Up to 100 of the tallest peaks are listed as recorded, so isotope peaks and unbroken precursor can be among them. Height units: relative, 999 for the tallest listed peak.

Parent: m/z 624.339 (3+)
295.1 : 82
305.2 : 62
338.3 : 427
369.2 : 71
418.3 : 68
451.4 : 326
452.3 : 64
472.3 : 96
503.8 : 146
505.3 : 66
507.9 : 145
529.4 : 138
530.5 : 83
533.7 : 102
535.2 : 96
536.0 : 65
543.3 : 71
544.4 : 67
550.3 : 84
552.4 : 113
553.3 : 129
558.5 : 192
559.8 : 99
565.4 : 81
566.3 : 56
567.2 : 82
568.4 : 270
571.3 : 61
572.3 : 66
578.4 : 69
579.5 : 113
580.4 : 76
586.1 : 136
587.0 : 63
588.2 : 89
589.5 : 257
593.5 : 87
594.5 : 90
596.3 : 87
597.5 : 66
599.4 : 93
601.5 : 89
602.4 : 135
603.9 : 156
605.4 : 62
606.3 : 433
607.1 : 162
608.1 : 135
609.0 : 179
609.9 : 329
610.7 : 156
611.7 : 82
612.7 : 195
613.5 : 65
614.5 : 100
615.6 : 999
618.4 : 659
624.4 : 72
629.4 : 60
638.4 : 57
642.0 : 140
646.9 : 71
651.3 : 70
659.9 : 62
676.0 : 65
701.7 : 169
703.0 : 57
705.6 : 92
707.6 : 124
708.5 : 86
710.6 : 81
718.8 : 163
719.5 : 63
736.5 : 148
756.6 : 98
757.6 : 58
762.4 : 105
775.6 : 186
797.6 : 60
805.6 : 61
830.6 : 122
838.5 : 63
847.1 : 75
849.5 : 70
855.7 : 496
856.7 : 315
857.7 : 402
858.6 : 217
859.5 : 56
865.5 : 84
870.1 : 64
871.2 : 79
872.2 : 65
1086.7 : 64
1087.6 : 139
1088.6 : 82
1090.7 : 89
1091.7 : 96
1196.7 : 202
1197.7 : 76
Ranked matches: {"[TMTpro]-RVDTTEEFPGLFR": "99%"}
Modified residues: a TMTpro tag on the N-terminus; Formula: C78[13C]7H132N20[15N]2O25; Monoisotopic mass: 1869.9910 Da; Backbone bonds with an ion: 6 of 12; Order taken from the database: R1-D3, T4-E6, P9-G10, F12-R13
Peak annotations:
305.2 y2-NH3
338.3 b3^2
418.3 y3-NH3
503.8 b6^2
568.4 b7^2
571.3 y5-H2O
572.3 y5-NH3
589.5 y5
618.4 precursor-H2O^3
642.0 b8^2
718.8 b10^2
736.5 y6
775.6 b11^2
865.5 y7
1196.7 y10
1197.7 y10+i

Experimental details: The sample comes from Drosophila melanogaster. The sample: material: larval brain; extract: streptavidin pull-down of biotinylated proteins. Digest: trypsin. Data were collected with CID fragmentation on Orbitrap Fusion Lumos. Fragments were measured at unit resolution, so match them within 0.5 m/z.